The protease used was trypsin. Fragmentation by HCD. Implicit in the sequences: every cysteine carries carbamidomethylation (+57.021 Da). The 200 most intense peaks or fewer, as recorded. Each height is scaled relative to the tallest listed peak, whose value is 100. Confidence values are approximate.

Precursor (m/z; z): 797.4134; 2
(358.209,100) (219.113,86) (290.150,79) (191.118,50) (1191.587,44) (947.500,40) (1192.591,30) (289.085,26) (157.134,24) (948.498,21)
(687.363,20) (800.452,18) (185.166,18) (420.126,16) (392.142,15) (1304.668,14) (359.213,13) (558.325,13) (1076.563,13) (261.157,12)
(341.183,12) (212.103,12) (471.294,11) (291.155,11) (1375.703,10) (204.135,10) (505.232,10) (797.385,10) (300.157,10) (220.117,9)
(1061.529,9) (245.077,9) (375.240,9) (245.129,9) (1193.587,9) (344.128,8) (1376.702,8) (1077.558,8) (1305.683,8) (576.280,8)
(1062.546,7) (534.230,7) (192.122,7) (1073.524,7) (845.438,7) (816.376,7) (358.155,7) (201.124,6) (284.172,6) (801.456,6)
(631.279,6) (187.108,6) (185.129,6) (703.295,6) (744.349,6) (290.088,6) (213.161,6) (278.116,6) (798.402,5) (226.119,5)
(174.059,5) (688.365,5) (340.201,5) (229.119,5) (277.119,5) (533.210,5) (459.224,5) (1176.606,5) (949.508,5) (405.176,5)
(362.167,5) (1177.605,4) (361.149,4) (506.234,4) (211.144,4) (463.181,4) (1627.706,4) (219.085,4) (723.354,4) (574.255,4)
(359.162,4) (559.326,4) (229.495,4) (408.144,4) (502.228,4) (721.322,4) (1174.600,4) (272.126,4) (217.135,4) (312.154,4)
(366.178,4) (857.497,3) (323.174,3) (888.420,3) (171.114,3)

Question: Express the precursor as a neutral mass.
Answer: 1592.812 Da, from (m/z − 1.00728) × 2.

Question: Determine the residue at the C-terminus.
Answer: Lysine, i.e. K.

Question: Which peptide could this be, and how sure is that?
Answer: FAAIDEFIESLPNK, secure, 99%

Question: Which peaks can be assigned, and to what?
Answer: y2 at 261.157; y3 at 358.209; y4 at 471.294; y5 at 558.325; y6 at 687.363; y7 at 800.452; y9 at 1076.563; y10 at 1191.587; y11 at 1304.668; y12 at 1375.703; b2 at 219.113; b3 at 290.150; y3-H2O at 340.201; y3-NH3 at 341.183; a2 at 191.118; int AI-CO at 157.134; int AI at 185.129; int SL at 201.124; int LP at 211.144; int PN at 212.103; int ID at 229.119; int DE at 245.077; int EF at 277.119; int AID at 300.157; int IDEF at 505.232; a2 isotope at 192.122; b2 isotope at 220.117; b3 isotope at 291.155; y3 isotope at 359.213; int IDEF isotope at 506.234; y5 isotope at 559.326; y6 isotope at 688.365; y7 isotope at 801.456; y9 isotope at 1077.558; y10 isotope at 1192.591; y10 2nd isotope at 1193.587; y12 isotope at 1376.702

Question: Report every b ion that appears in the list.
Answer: b2 and b3.

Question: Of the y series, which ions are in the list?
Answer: y2, y3, y4, y5, y6, y7, y9, y10, y11 and y12.